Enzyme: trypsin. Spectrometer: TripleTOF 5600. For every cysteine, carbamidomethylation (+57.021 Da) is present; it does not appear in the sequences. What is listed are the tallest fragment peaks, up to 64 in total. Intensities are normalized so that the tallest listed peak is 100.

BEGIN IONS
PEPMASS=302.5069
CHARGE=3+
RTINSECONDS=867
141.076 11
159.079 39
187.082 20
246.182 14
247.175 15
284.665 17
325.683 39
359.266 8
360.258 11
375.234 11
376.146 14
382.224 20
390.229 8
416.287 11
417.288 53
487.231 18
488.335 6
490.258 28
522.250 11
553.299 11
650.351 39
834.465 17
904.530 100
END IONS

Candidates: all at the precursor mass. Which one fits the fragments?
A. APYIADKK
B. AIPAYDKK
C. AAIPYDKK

Best fit: C
Matched b and y ions stand at 2 for A, 3 for B and 6 for C.

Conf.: near certain
Peak assignments: y3 at 390.23, y4 at 553.30, y5 at 650.35, y5²⁺ at 325.68, y6²⁺ at 382.22, y7 at 834.47